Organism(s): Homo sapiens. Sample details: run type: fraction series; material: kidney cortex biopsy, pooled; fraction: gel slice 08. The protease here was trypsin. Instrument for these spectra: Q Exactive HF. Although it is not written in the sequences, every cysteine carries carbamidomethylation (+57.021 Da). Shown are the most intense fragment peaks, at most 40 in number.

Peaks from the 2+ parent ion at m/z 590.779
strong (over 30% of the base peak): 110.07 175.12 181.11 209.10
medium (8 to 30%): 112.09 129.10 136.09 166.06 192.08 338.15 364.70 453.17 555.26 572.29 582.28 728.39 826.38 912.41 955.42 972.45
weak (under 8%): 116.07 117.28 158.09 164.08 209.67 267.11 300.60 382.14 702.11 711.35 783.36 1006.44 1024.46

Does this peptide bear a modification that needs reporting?
No, none to report.

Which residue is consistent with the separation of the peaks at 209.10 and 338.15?
For a gap of 129.05, the match is glutamate (E), with residue mass 129.04.

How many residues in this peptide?
Length: 9 residues.

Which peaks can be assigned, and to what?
[(110.07, "H immonium"), (112.09, "R-NH3 immonium"), (158.09, "y1-NH3"), (175.12, "y1"), (181.11, "a2"), (209.10, "b2"), (267.11, "internal HE"), (338.15, "b3"), (364.70, "y5++"), (453.17, "b4"), (555.26, "y8++"), (711.35, "y5-NH3"), (728.39, "y5"), (826.38, "y6-NH3"), (955.42, "y7-NH3"), (972.45, "y7"), (1006.44, "b8")]

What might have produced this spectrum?
AHEDYAYRR
Estimated probability: 0.99
Also possible: none